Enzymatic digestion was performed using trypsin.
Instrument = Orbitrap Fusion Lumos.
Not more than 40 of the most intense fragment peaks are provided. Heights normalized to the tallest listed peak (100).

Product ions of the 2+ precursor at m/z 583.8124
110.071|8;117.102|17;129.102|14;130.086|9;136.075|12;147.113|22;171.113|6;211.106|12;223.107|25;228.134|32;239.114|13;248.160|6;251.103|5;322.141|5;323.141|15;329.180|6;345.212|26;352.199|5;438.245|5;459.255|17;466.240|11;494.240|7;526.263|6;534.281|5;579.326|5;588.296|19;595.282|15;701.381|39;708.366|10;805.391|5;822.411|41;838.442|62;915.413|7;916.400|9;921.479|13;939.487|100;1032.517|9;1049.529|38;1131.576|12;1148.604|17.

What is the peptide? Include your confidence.
VQTHLENPTK 99%

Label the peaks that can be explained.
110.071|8 imm H;117.102|17 ?;129.102|14 y1-H2O;130.086|9 y1-NH3;136.075|12 ?;147.113|22 y1;171.113|6 ?;211.106|12 b2-NH3;223.107|25 ?;228.134|32 b2;239.114|13 internal TH;248.160|6 y2;251.103|5 ?;322.141|5 ?;323.141|15 ?;329.180|6 b3;345.212|26 y3;352.199|5 internal THL;438.245|5 a4;459.255|17 y4;466.240|11 b4;494.240|7 ?;526.263|6 ?;534.281|5 y9++;579.326|5 b5;588.296|19 y5;595.282|15 ?;701.381|39 y6;708.366|10 b6;805.391|5 ?;822.411|41 b7;838.442|62 y7;915.413|7 ?;916.400|9 ?;921.479|13 y8-H2O;939.487|100 y8;1032.517|9 ?;1049.529|38 y9-H2O;1131.576|12 ?;1148.604|17 ?.

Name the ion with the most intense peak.
The ion observed at m/z 939.487 is y8. It represents the last 8 residues (THLENPTK), charge 1+.

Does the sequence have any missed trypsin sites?
Zero missed sites.

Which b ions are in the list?
b2, b3, b4, b5, b6 and b7.

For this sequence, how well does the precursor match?
Error +1.0 ppm vs. calculated m/z 583.8118.